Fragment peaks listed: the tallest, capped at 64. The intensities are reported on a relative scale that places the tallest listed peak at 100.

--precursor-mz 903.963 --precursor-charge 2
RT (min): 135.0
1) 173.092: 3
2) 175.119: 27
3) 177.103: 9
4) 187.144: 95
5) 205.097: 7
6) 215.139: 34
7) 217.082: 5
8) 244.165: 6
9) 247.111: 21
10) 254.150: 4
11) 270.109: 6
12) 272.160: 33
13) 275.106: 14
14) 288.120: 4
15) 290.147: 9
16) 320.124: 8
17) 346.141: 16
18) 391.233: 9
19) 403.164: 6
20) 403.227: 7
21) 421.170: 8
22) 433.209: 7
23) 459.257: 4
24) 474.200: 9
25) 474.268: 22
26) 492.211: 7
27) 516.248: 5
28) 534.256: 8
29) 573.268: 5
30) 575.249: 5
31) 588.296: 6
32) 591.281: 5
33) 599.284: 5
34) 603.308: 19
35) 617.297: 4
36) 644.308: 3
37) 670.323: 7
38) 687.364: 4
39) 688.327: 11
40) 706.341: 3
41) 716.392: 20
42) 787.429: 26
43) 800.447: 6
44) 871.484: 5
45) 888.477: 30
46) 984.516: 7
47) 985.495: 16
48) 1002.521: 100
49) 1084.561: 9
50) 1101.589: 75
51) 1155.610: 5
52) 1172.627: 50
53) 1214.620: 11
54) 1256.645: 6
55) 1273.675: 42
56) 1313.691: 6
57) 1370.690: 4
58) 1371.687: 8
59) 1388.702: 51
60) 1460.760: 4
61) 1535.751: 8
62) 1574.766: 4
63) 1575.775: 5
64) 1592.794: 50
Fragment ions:
175.119,y1 +R
290.147,y2 +D
403.227,y3 +I
474.268,y4 +A
603.308,y5 +E
716.392,y6 +L
787.429,y7 +A
888.477,y8 +T
1002.521,y9 +N
1101.589,y10 +V
1172.627,y11 +A
1273.675,y12 +T
1388.702,y13 +D
1592.794,y15 +GF
215.139,b2 +TI
272.160,b3 +G
534.256,b5 +FD
706.341,b7 +TA
984.516,y9-H2O
985.495,y9-NH3
1084.561,y10-NH3
1155.610,y11-NH3
1256.645,y12-NH3
1370.690,y13-H2O
1574.766,y15-H2O
1575.775,y15-NH3
254.150,b3-H2O
516.248,b5-H2O
617.297,b6-H2O
688.327,b7-H2O
187.144,a2
244.165,a3
173.092,internal-TA
177.103,internal-GF-CO
205.097,internal-GF
217.082,internal-DT
270.109,internal-DTA-H2O
288.120,internal-DTA
320.124,internal-GFD
421.170,internal-GFDT
433.209,internal-IGFD
Candidate: TIGFDTAVNTALEAIDR - 99%
PTMs: none; Matched intensity: 83%; Cleavages seen: 15 of 16; Neutral mass: 1805.911 Da; Residues the ladder does not order: T1-I2

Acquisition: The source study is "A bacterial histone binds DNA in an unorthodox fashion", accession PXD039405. The study tests whether the histone-fold protein Bd0055 is an abundant chromatin component in the predatory bacterium Bdellovibrio bacteriovorus. Label-free proteomics was done on whole cell extracts of attack-phase cells and on sucrose-gradient fractions (soluble top fraction versus nucleoid fraction) to measure protein abundance and nucleoid enrichment. This deposit holds whole cell extract runs and top-fraction runs, each in duplicate. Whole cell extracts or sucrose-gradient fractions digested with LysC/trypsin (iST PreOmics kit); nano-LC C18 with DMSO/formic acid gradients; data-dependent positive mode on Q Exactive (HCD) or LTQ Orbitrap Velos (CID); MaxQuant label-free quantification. Sample details: organism: Bdellovibrio bacteriovorus; material: cells; extract: whole cell extract; method: Q Exactive, HCD, 120 min gradient. Enzyme: trypsin. How were the ions fragmented? By HCD.